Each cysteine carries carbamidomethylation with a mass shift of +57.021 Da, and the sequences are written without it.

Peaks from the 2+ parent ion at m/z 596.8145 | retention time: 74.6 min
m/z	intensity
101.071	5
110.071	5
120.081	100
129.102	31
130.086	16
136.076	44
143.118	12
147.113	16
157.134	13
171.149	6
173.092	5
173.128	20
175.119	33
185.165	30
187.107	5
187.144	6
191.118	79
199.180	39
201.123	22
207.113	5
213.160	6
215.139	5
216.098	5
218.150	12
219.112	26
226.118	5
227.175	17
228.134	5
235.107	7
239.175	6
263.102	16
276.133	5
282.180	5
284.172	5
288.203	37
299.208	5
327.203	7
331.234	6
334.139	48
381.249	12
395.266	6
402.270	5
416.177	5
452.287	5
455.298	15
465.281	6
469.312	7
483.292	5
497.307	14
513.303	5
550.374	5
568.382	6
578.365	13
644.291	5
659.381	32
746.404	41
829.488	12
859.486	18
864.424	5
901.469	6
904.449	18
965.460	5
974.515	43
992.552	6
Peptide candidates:
#1 AFDLSQEAIAK, secure, 99%
PTMs: none; Monoisotopic mass: 1191.6136 Da; Precursor mass error: +0.7 ppm; Backbone bonds with an ion: 7 of 10; Measured neutral mass: 1191.614 Da
Labelled peaks:
Imm-Q 101.071
Imm-F 120.081
y1-18 129.102
y1-17 130.086
y1 147.113
a2 191.118
y2-17 201.123
internal SQ 216.098
y2 218.150
b2 219.112
internal FD-28 235.107
internal FD 263.102
y3 331.234
b3 334.139
y4 402.270
internal SQEA 416.177
y5-18 513.303
y7 746.404
y8 859.486
y9 974.515

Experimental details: The peptides come from proteins digested with trypsin. Analysis was carried out on Q Exactive HF.